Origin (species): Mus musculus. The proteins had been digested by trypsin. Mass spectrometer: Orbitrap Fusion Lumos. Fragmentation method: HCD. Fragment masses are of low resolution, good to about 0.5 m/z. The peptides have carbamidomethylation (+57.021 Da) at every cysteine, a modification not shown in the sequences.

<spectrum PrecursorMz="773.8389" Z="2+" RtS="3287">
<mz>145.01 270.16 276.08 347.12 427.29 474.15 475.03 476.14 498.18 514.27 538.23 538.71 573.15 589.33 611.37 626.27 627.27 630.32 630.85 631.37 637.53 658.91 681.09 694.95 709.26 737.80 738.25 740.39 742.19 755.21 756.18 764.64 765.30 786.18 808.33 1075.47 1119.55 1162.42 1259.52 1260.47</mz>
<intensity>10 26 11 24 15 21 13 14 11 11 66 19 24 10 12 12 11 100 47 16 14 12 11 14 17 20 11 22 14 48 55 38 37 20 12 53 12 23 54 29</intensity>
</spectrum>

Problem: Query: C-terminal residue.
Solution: K = lysine.

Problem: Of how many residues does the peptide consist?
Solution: The peptide is 14 residues long.

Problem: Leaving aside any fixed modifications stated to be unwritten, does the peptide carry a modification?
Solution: No.

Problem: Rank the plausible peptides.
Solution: ASEPSPTCQDPETK
Estimated confidence: 99%

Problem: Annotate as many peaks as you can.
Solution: 270.16 [b3-18]; 474.15 [y4]; 538.23 [y9(2+)]; 589.33 [y5]; 630.32 [y11(2+)]; 694.95 [y12(2+)]; 738.25 [y13(2+)]; 764.64 [precursor-18(2+)]; 1075.47 [y9]; 1162.42 [y10]; 1259.52 [y11]; 1260.47 [y11+i]